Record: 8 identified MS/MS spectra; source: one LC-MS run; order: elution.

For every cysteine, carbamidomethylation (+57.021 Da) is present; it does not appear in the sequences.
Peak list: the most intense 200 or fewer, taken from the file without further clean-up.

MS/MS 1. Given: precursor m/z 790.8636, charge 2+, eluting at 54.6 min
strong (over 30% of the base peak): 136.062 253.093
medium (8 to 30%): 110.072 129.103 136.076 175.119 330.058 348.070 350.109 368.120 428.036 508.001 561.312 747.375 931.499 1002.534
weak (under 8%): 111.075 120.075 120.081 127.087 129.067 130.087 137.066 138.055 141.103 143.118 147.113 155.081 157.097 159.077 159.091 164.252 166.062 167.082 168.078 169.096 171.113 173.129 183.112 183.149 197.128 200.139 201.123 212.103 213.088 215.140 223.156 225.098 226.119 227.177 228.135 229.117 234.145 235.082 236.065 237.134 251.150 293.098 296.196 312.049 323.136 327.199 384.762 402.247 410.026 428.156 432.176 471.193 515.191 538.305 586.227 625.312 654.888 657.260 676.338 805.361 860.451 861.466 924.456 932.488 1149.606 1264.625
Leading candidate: DHDFAAIADFGM(ox)VR - 99%
Backbone bonds with an ion: 7 of 13
Stretches of unproven order: D1-H2, I7-D9, F10-V13
Explained peaks: 110.072 = imm(H), 111.075 = imm(H)+i, 120.081 = imm(F), 175.119 = y1, 225.098 = a2, 235.082 = b2-H2O, 253.093 = b2, 350.109 = b3-H2O, 368.120 = b3, 515.191 = b4, 561.312 = y5-CH4SO, 586.227 = b5, 625.312 = y5, 657.260 = b6, 676.338 = y6-CH4SO, 747.375 = y7-CH4SO, 924.456 = y8, 931.499 = y9-CH4SO, 1002.534 = y10-CH4SO, 1149.606 = y11-CH4SO, 1264.625 = y12-CH4SO

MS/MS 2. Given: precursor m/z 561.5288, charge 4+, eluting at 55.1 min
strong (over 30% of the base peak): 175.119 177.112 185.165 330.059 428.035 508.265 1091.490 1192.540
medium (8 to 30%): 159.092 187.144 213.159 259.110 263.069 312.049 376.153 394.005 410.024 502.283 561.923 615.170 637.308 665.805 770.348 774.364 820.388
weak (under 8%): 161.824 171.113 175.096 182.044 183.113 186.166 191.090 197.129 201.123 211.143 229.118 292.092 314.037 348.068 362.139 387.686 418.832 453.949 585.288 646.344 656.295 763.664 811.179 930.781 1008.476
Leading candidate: IVLDM(ox)VLNHTSTEHEWFR - 90%
Backbone bonds with an ion: 7 of 17
Stretches of unproven order: I1-V2, L3-H9, S11-E13, W16-F17
Explained peaks: 159.092 = imm(W), 175.119 = y1, 185.165 = a2, 186.166 = a2+i, 201.123 = internal LD-CO, 213.159 = b2, 229.118 = internal LD, 263.069 = internal DM(ox), 362.139 = internal DM(ox)V, 376.153 = internal LDM(ox), 387.686 = y5^2, 508.265 = y3, 637.308 = y4, 656.295 = y10-H2O^2, 770.348 = y12-NH3^2, 774.364 = y5, 1091.490 = y8, 1192.540 = y9

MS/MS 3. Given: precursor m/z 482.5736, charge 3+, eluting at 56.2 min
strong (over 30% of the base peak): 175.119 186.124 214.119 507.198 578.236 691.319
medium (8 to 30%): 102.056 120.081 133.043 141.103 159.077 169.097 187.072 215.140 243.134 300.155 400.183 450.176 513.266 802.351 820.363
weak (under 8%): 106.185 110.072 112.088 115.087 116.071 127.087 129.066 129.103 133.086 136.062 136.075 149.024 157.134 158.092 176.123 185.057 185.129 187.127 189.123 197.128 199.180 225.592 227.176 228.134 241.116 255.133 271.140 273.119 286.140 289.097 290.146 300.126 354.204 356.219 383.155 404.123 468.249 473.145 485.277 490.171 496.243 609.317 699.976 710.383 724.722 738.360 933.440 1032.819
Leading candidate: NVGEILELAGCDR - 99%
Backbone bonds with an ion: 11 of 12
Stretches of unproven order: N1-V2
Explained peaks: 102.056 = imm(E), 112.088 = imm(R-NH3), 129.066 = internal AG, 133.043 = imm(C(cam)), 157.134 = internal LA-CO, 158.092 = y1-NH3, 159.077 = internal GE-CO, 175.119 = y1, 176.123 = y1+i, 185.129 = internal LA, 186.124 = a2, 187.072 = internal GE, 187.127 = a2+i, 199.180 = internal IL-CO, 214.119 = b2, 215.140 = internal EI-CO, 225.592 = y3^2, 227.176 = internal IL, 243.134 = internal EI, 271.140 = b3, 273.119 = y2-NH3, 286.140 = internal VGE, 289.097 = internal AGC, 290.146 = y2, 300.155 = internal GEI, 356.219 = internal EIL, 383.155 = b4-NH3, 400.183 = b4, 404.123 = internal AGCD, 450.176 = y3, 490.171 = y4-NH3, 496.243 = b5-NH3, 507.198 = y4, 513.266 = b5, 578.236 = y5, 691.319 = y6, 738.360 = b7-NH3, 802.351 = y7-H2O, 820.363 = y7, 933.440 = y8

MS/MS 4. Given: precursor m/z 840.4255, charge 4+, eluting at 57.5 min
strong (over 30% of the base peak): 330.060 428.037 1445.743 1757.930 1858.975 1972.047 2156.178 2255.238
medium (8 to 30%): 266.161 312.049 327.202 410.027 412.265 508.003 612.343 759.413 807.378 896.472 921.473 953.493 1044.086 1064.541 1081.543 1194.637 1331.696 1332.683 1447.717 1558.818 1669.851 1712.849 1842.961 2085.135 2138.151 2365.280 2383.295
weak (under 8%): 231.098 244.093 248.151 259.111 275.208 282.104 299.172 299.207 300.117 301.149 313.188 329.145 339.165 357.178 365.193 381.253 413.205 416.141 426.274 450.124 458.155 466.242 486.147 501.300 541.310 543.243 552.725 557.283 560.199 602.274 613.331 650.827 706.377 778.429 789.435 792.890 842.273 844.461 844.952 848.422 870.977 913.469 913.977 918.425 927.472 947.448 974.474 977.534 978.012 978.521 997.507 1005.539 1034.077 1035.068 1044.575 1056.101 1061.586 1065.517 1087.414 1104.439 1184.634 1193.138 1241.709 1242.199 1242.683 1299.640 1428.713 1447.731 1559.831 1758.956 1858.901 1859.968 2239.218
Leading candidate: GENDSGSTEVQVALLTAQINHLQGHFAEHKK - 95%
Backbone bonds with an ion: 21 of 30
Stretches of unproven order: G1-D4, S5-G6, S7-V10, A17-Q18
Explained peaks: 231.098 = internal TE, 244.093 = internal EN, 266.161 = internal HK, 275.208 = y2, 299.172 = internal QVA, 301.149 = internal TAQ, 313.188 = internal AQI, 327.202 = internal VQV, 339.165 = internal EVQ-H2O, 357.178 = internal EVQ, 365.193 = internal INH, 412.265 = y3, 416.141 = b4, 466.242 = internal AEHK, 486.147 = b5-NH3, 541.310 = y4, 560.199 = b6, 612.343 = y5, 759.413 = y6, 896.472 = y7, 921.473 = y16-NH3^2, 953.493 = y8, 977.534 = y17-H2O^2, 978.012 = y17-NH3^2, 978.521 = y17-NH3^2+i, 1034.077 = y18-H2O^2, 1064.541 = y9-NH3, 1081.543 = y9, 1087.414 = b11-NH3, 1104.439 = b11, 1194.637 = y10, 1331.696 = y11, 1428.713 = y12-NH3, 1445.743 = y12, 1558.818 = y13, 1559.831 = y13+i, 1669.851 = y14-NH3, 1757.930 = y15, 1858.975 = y16, 1859.968 = y16+i, 1972.047 = y17, 2085.135 = y18, 2138.151 = y19-H2O, 2156.178 = y19, 2255.238 = y20, 2365.280 = y21-H2O, 2383.295 = y21

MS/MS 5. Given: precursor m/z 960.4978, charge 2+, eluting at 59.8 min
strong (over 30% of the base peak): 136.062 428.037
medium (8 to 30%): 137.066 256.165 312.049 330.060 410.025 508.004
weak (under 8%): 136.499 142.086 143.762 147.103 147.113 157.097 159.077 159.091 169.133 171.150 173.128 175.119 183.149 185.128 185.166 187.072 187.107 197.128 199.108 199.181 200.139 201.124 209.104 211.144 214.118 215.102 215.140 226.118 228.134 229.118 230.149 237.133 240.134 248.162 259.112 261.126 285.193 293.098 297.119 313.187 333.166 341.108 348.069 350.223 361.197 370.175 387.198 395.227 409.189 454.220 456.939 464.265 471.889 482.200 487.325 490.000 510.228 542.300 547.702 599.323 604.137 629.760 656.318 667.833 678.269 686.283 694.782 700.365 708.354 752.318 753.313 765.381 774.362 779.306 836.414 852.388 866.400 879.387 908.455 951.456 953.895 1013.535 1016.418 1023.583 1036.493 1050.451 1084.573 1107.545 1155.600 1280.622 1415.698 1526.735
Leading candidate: GVVVGTDHAAEAITGFFTK - 99%
Backbone bonds with an ion: 13 of 18
Stretches of unproven order: G1-V2, V4-H8
Explained peaks: 147.113 = y1, 157.097 = b2, 230.149 = y2-H2O, 248.162 = y2, 256.165 = b3, 395.227 = y3, 542.300 = y4, 599.323 = y5, 700.365 = y6, 765.381 = b8, 836.414 = b9, 1013.535 = y9, 1036.493 = b11, 1084.573 = y10, 1107.545 = b12, 1155.600 = y11

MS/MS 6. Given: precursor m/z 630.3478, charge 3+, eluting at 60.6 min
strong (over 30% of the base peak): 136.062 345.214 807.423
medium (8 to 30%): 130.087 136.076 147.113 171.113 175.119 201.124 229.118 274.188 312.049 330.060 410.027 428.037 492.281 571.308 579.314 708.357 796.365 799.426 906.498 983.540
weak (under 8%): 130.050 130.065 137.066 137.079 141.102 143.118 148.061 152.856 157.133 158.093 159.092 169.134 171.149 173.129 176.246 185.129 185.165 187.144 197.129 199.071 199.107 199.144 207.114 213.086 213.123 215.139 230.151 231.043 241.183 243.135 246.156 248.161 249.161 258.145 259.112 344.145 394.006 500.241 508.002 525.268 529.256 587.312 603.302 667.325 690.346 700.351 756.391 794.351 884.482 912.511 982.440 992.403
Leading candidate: VKDDLVELAVVESFPTK - 99%
Backbone bonds with an ion: 11 of 16
Stretches of unproven order: V1-L5, V6-E7
Explained peaks: 130.087 = y1-NH3, 147.113 = y1, 230.151 = y2-H2O, 248.161 = y2, 344.145 = internal DDL, 345.214 = y3, 492.281 = y4, 571.308 = b5, 579.314 = y5, 690.346 = y6-H2O, 708.357 = y6, 799.426 = b7, 807.423 = y7, 906.498 = y8, 912.511 = b8, 983.540 = b9

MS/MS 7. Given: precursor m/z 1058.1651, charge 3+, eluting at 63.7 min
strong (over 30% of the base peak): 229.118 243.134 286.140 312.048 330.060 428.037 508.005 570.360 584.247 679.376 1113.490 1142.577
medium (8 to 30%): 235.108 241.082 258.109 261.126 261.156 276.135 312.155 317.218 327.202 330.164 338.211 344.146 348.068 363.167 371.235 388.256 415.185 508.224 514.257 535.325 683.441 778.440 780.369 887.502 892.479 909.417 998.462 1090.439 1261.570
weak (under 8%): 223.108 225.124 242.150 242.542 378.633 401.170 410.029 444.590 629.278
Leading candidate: VADLDPAYHDLTEADFQESYNVGSFAIGK - 90%
Backbone bonds with an ion: 9 of 28
Stretches of unproven order: V1-D3, L4-D5, P6-E18, S19-Y20, G23-S24, I27-K29
Explained peaks: 242.150 = internal AIG, 286.140 = b3, 312.155 = internal DLT-H2O, 317.218 = y3, 330.164 = internal DLT, 344.146 = internal DLD, 363.167 = internal GSFA, 371.235 = y4-NH3, 388.256 = y4, 415.185 = internal ADLD, 514.257 = b5, 535.325 = y5, 584.247 = internal PAYHD, 679.376 = y7, 778.440 = y8, 892.479 = y9, 1142.577 = y11

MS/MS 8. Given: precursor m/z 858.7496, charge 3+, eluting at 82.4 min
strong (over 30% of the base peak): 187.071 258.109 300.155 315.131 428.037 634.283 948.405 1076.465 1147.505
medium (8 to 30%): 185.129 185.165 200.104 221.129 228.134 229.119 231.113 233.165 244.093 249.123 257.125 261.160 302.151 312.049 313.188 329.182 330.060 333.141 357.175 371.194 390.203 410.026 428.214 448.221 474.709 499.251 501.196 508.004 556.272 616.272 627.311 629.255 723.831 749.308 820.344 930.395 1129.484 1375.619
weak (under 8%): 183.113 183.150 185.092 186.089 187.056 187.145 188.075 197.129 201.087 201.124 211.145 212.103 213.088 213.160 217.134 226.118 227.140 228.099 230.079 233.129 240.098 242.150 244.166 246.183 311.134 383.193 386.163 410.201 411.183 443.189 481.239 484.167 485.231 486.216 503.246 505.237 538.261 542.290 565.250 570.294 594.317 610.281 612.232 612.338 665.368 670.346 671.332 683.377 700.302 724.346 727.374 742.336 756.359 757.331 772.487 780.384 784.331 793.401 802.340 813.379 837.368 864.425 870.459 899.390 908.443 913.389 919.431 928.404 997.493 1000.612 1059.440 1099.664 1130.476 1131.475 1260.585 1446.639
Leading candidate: FTAQGEDAQQALDAIGEAIAAGLGEGA - 99%
Backbone bonds with an ion: 14 of 26
Stretches of unproven order: F1-T2, A3-Q4, I15-A21, G22-L23, G24-A27
Explained peaks: 185.129 = internal AL, 186.089 = internal QG, 187.071 = internal GE, 188.075 = internal GE+i, 200.104 = internal AQ, 201.087 = internal EA, 201.124 = internal LD-CO, 221.129 = a2, 228.134 = internal GLG, 229.119 = internal LD, 231.113 = b2-H2O, 242.150 = internal AIG, 244.093 = internal GEG, 249.123 = b2, 257.125 = internal QQ, 258.109 = y3-H2O, 300.155 = internal ALD, 302.151 = b3-H2O, 313.188 = internal QAL, 315.131 = y4-H2O, 333.141 = y4, 357.175 = internal DAIG, 371.194 = internal ALDA, 428.214 = y5-H2O, 443.189 = internal DAQQ, 448.221 = b4, 485.231 = y6-H2O, 503.246 = y6, 505.237 = b5, 556.272 = y7-H2O, 616.272 = b6-H2O, 627.311 = y8-H2O, 634.283 = b6, 749.308 = b7, 802.340 = b8-H2O, 820.344 = b8, 930.395 = b9-H2O, 948.405 = b9, 997.493 = y12-H2O, 1059.440 = b10-NH3, 1076.465 = b10, 1129.484 = b11-H2O, 1147.505 = b11, 1260.585 = b12, 1375.619 = b13, 1446.639 = b14

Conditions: The enzyme used for digestion was trypsin.